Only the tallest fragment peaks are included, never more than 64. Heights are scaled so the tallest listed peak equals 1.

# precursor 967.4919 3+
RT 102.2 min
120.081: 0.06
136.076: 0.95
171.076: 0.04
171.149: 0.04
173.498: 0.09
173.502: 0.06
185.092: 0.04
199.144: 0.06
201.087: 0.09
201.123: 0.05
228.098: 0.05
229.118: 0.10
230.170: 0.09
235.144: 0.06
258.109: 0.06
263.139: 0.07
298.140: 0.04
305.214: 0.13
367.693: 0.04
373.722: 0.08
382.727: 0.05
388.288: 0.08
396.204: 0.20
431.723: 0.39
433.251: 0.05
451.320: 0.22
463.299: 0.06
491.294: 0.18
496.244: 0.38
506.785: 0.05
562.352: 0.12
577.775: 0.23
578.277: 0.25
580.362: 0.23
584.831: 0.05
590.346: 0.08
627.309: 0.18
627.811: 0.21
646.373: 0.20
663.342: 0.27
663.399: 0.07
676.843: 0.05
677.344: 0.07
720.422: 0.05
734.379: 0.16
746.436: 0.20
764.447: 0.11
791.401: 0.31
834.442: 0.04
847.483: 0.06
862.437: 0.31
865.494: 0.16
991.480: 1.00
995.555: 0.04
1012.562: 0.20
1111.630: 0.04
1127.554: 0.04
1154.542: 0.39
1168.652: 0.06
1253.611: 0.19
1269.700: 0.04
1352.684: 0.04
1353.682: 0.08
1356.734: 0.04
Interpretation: (tmtpro)-ENDQATYFSSVFLQTPEGMK(tmtpro) - low
Precursor neutral mass: 2899.454 Da
Ion assignments: immonium F (120.08) | immonium Y (136.08) | y5++ (433.25) | b3+ (663.34) | b4+ (791.40) | a5+ (834.44) | y5-H2O+ (847.48) | b5+ (862.44) | y5+ (865.49)

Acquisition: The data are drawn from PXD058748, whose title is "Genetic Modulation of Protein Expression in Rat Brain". Sample species: Rattus norvegicus. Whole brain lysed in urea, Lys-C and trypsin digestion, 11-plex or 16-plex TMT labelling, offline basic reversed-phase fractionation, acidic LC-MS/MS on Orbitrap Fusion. Recorded for this sample: material: whole brain. Digestion enzyme: trypsin. The peptide ions were fragmented by HCD; the mass spectrometer was Orbitrap Fusion.